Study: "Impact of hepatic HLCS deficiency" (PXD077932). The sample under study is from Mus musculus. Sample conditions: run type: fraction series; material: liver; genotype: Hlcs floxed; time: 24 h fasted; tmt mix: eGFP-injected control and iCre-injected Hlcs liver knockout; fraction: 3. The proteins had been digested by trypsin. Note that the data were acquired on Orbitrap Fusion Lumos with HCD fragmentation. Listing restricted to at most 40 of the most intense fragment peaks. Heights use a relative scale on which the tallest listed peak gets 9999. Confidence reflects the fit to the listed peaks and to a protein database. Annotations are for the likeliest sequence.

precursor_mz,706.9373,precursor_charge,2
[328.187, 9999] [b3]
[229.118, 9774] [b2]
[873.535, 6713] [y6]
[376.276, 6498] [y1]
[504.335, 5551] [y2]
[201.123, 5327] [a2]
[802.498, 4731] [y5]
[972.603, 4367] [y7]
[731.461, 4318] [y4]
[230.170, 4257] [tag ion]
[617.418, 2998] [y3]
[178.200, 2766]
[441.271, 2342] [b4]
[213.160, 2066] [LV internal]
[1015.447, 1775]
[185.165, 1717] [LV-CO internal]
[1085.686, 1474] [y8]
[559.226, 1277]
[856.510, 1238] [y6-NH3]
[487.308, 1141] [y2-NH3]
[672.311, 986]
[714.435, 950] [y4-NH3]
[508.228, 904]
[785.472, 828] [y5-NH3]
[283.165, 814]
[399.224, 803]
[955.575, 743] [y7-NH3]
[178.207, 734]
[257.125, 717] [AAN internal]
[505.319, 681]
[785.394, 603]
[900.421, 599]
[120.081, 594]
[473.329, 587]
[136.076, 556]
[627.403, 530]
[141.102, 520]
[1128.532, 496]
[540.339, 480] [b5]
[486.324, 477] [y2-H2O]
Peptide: DLVIVAANLQK(tmt) (confidence 0.99)
Intensity explained: 84%
Backbone bonds with an ion: 9 of 10
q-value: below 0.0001
Observed mass: 1411.860 Da
Stretches of unproven order: D1-L2